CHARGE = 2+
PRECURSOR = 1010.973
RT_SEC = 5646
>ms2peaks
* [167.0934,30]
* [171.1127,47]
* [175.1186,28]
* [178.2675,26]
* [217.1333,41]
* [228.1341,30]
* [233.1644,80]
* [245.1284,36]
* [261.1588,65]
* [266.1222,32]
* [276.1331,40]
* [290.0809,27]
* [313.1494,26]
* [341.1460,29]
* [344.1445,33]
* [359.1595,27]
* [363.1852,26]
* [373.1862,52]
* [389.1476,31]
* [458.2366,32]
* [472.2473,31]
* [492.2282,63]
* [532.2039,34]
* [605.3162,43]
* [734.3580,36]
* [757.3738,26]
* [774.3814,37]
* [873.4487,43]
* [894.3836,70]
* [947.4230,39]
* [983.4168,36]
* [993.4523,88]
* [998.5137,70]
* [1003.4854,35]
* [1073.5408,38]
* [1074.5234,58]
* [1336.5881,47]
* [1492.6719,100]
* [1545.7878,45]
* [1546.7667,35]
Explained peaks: 363.1852 (y3), 492.2282 (y4), 605.3162 (y5), 734.3580 (y6), 894.3836 (y7), 993.4523 (y8), 1336.5881 (y11), 1492.6719 (y13), 171.1127 (b2), 228.1341 (b3), 1074.5234 (y9-H2O), 344.1445 (internal VDE), 389.1476 (internal VC(cam)E), 532.2039 (internal C(cam)EIE)
Ranking:
1. AVGDSVGVDEVVC(cam)EIETDK: 99%
Modified residues: carbamidomethylation on C13 | Elemental formula: C83H137N21O35S | Monoisotopic mass: 2019.9307 Da | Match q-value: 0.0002 | Protein match: Dihydrolipoyllysine-residue succinyltransferase component of 2-oxoglutarate dehydrogenase complex, mitochondrial (g.42201, A0A1B6GT63) | Order not fixed by the main ion series: A1-V2, D4-V6, G7-V8, D9-V11, T17-K19

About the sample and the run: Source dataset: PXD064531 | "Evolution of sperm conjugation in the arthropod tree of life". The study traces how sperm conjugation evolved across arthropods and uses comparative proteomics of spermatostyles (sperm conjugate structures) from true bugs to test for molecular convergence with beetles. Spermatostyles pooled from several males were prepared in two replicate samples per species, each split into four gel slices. The sample: organism: Cuerna striata; material: spermatostyles (pooled from several males); extract: SDS-PAGE gel slice, in-gel tryptic digest; fraction: gel slice 2. Protein digestion was performed with trypsin. The peptides were measured on Orbitrap Fusion Lumos.